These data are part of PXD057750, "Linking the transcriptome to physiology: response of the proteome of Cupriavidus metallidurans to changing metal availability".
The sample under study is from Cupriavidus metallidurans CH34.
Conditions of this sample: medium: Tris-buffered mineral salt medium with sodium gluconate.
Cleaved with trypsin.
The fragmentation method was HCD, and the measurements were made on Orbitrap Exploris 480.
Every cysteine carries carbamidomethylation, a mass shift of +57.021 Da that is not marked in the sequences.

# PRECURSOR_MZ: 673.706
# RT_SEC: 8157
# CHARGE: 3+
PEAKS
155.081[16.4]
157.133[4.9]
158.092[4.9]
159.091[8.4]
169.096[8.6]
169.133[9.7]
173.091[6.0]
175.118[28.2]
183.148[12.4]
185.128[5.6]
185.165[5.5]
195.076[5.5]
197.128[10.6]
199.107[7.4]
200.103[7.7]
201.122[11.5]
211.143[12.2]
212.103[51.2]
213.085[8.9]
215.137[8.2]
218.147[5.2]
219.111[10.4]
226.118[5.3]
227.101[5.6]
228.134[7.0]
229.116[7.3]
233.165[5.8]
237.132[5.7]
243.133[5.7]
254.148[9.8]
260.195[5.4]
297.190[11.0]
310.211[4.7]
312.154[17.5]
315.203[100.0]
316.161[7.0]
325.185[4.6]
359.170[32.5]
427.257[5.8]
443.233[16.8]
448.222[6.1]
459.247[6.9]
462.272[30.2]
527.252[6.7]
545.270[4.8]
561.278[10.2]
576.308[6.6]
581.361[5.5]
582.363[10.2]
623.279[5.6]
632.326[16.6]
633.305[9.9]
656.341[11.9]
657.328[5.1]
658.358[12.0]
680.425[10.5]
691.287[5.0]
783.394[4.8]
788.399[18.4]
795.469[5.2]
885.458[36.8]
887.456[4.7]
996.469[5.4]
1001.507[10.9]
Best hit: VGAGGLLIGGPLEPGVAEAWR (90%)
Molecular formula: C92H147N25O26 | Share of listed intensity explained: 29% | Bond coverage: 7 of 20 | Protein match: Flagella synthesis protein FlgN (flgN, Q1LGX3) | Location: 71-91
Explained peaks: 212.103 = GGP internal, 885.458 = y8, 175.118 = y1, 788.399 = y7, 443.233 = y8++, 632.326 = y5, 561.278 = y4, 254.148 = PGV internal, 159.091 = imm(W), 228.134 = b3, 795.469 = b10, 158.092 = y1-NH3, 325.185 = IGGP internal